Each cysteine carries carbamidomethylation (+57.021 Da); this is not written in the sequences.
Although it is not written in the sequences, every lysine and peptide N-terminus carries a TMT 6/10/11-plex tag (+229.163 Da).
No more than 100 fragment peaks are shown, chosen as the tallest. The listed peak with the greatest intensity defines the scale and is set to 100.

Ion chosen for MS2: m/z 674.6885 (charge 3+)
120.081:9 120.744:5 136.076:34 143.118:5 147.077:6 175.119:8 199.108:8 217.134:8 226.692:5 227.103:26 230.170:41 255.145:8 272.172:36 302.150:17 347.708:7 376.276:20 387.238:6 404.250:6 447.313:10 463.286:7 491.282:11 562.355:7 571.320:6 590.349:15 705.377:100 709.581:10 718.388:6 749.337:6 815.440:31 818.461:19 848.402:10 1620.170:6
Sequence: GGFVDLPEYPFGLEPR
Certainty: high
PTMs: only the fixed ones
Monoisotopic mass: 2021.0461 Da
Precursor error: -1.2 ppm
Bond coverage: 9 of 15
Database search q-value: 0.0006
Protein's organism: Mus musculus
Precursor neutral mass: 2021.044 Da
Order taken from the database: G1-F3, P7-Y9, G12-E14
Fragment assignments:
705.38,b5+
230.17,cleaved tag
272.17,y2+
136.08,immonium Y
815.44,y7+
227.10,int PE
818.46,b6+
302.15,int PFG
590.35,b4+
491.28,b3+
120.08,immonium F
199.11,int PE-CO
175.12,y1+
255.15,y2-NH3+
562.36,a4+
463.29,a3+
571.32,y5+
718.39,y6+

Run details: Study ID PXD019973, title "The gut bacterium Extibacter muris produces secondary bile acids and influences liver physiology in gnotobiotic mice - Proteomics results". Sample source (organism): Mus musculus. Experimental condition: material: liver. Proteins were digested with trypsin. Run on Q Exactive HF.